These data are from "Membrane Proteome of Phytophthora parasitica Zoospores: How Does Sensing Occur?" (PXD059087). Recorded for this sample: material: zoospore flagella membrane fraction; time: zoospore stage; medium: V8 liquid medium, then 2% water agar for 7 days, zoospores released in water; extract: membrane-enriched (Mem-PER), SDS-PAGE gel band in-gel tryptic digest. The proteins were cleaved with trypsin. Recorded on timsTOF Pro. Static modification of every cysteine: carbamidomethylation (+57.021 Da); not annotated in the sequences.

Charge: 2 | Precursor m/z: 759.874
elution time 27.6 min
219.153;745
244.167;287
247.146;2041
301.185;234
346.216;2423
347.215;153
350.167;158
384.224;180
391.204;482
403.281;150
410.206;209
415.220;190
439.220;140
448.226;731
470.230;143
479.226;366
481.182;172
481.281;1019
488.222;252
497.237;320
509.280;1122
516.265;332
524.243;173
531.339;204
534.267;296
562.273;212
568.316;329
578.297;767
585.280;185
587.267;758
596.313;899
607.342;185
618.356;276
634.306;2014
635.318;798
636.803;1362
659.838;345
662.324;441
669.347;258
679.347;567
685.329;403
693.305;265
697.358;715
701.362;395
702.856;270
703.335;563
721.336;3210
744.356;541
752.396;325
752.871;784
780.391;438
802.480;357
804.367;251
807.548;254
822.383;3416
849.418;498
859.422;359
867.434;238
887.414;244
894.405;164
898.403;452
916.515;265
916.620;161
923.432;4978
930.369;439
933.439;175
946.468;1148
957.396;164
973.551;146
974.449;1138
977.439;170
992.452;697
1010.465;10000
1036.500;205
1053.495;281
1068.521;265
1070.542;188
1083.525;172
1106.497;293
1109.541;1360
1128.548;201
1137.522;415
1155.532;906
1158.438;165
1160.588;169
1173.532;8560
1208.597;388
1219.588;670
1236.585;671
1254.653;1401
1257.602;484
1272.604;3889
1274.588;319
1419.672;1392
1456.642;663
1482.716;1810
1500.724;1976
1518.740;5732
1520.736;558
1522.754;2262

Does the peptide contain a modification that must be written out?
Yes, the peptide bears oxidation on M11.

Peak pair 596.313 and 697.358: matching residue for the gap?
Observed 101.045, residue mass 101.048, matched to threonine (T).

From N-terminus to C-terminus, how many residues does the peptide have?
Residues: 13.

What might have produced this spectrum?
VFVYSTTSWGM[Oxidation]PK (0.99)

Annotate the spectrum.
y9 1010.465
y10 1173.532
p 1518.740
y8 923.432
y11 1272.604
y7 822.383
y6 721.336
b3 346.216
b2 247.146
y5 634.306
y12 1419.672
y11++ 636.803
y10-CH4SO 1109.541
y9-CH4SO 946.468
b4 509.280
a4 481.281
y10-H2O 1155.532
b5 596.313
b5-H2O 578.297
y10++ 587.267
a2 219.153
y4 448.226
b6 697.358
y9-H2O 992.452
b6-H2O 679.347
y6-H2O 703.335
y3 391.204
b7-H2O 780.391
y11-CH4SO 1208.597
a5 568.316
y2 244.167
y7-H2O 804.367
b8-H2O 867.434
b10 1128.548
y4-CH4SO 384.224

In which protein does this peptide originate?
DUF4833 domain-containing protein (AM587_10017185, W2GP35), residues 133 to 145; the same sequence is also encoded elsewhere (other genes: 1).

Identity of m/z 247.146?
At m/z 247.146: b2, corresponding to the first 2 residues (VF), charge 1+.

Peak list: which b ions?
b2, b3, b4, b5, b6 and b10.

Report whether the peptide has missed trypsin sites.
No missed sites.